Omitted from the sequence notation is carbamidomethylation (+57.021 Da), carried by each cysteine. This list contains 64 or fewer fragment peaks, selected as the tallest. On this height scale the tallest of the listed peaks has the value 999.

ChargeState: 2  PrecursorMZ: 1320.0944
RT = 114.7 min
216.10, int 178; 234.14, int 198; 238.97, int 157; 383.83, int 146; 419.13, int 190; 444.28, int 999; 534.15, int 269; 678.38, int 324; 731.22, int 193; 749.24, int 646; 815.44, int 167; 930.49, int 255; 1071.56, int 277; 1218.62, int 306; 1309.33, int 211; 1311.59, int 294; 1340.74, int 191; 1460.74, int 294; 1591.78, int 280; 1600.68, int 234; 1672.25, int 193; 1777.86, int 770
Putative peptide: SQCEEDIGEMELFAANHSFPLSK (confidence 99%)
Formula: C113H171N29O40S2
Mass error: +2.4 ppm
Explained intensity: 80%
Bond coverage: 11 of 22
Protein match: Uncharacterized protein (NEMVEDRAFT_v1g233881, A7RFJ9)
Species: Nematostella vectensis
Precursor neutral mass: 2638.174 Da
What each peak is:
216.10,b2+
234.14,y2+
419.13,int. CEE
444.28,y4+
534.15,int. CEED
678.38,y6+
731.22,b6-H2O+
749.24,b6+
815.44,y7+
1071.56,y10+
1218.62,y11+
1311.59,precursor-NH3++
1460.74,y13+
1591.78,y14+
1777.86,y16+

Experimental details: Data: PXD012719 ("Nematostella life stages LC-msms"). Taxon: Nematostella vectensis. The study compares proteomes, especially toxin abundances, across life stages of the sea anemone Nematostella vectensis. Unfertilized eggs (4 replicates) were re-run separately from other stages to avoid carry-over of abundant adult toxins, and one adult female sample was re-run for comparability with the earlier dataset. The digest was prepared with trypsin. The peptide ions were fragmented by HCD; the mass spectrometer was Q Exactive.